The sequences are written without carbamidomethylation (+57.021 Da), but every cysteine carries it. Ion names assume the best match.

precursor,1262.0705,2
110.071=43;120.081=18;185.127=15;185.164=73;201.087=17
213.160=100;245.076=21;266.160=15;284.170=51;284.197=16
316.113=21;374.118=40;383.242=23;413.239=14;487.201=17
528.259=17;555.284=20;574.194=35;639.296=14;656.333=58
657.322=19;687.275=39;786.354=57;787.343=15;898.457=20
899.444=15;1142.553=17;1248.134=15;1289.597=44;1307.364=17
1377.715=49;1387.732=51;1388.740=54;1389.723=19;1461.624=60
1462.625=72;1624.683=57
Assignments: b2 (213.160), a2 (185.164), y13+i (1462.625), y13 (1461.624), y6 (656.333), y14 (1624.683), b7 (786.354), y2 (284.170), y11 (1289.597), imm H (110.071), EDE internal (374.118), y3 (383.242), ED internal (245.076), AED internal (316.113), y8 (898.457), y5 (555.284), imm F (120.081), y10 (1142.553), AE internal (201.087), b5 (528.259), DEEL internal (487.201), b3 (284.197), LA internal (185.127), b8 (899.444), y2-18 (266.160), b4 (413.239), b6-18 (639.296)
Call: VLAEDEELYGDFEDLETGDVHK - almost certain
Modified residues: none | Calculated mass: 2522.1337 Da | Intensity explained: 75% | From protein: Ribosome biogenesis protein BMS1 homolog (BMS1, Q14692) | Position in protein: 772-793 | Neutral mass: 2522.126 Da

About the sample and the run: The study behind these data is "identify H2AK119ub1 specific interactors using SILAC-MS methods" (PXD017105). The biological source of the sample is Homo sapiens. The peptides result from digestion with trypsin. Data were collected with HCD fragmentation on Q Exactive.